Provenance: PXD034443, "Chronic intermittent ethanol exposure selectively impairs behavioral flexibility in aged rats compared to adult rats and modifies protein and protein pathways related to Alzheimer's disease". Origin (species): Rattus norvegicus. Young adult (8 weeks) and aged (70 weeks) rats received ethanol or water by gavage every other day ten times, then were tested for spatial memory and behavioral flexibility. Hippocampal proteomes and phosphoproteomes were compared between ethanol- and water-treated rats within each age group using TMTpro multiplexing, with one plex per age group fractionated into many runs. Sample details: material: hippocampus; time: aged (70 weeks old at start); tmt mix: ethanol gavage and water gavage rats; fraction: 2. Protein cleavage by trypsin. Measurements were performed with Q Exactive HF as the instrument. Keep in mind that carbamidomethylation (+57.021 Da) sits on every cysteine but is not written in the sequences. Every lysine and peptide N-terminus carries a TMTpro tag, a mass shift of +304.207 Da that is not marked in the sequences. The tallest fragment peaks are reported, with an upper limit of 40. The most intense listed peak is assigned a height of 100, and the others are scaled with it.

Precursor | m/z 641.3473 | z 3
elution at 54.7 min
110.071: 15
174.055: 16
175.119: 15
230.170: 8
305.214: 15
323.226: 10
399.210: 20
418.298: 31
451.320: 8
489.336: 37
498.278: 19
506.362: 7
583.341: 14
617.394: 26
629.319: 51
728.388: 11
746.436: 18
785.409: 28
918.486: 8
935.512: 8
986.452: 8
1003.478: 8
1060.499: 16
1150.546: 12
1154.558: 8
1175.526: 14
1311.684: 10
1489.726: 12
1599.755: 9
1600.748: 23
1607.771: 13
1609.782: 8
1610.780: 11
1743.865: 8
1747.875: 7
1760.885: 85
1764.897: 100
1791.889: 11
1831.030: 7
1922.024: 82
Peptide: NSGTVGAVALDCK, carrying a sodium ion in place of a proton (+21.982 Da) at an undetermined site
Est. probability: 30%
Could also be: none
Marked peaks:
- tag ion, 305.21
- y1, 451.32
- b11, 1311.68
- precursor, 1922.02